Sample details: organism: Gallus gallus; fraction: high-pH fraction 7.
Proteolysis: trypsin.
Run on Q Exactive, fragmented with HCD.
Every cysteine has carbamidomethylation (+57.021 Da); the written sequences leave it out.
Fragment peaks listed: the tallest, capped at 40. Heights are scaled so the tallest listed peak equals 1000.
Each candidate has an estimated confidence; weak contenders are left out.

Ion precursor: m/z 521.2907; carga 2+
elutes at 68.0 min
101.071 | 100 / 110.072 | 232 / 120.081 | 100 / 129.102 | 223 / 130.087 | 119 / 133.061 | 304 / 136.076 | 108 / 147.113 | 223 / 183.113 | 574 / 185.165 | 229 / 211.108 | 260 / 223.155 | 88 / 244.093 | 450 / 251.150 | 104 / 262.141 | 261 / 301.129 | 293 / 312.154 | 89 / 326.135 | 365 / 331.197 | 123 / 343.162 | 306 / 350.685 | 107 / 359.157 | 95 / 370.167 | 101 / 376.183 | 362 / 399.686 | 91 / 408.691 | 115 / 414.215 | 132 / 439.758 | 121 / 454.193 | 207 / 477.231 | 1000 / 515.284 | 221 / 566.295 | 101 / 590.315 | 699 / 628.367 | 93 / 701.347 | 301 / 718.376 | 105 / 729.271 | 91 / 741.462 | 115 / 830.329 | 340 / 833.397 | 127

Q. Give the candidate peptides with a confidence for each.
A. YHLIPSPSK (confidence 0.99)

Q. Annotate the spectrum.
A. immonium H = 110.072 | y1-H2O+ = 129.102 | y1-NH3+ = 130.087 | immonium Y = 136.076 | y1+ = 147.113 | b2+ = 301.129 | y3+ = 331.197 | b3+ = 414.215 | y8++ = 439.758 | y5+ = 515.284 | y6+ = 628.367

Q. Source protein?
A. Tripeptidyl-peptidase 2 (TPP2, A0A1D5P774, Gallus gallus), residues 1060 to 1068.

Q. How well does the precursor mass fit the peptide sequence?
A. The error is +1.3 ppm relative to the theoretical m/z of 521.2900.

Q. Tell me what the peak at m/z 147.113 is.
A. m/z 147.113: y1+, the last residue (K), charge 1+.

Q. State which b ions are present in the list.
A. b2 and b3.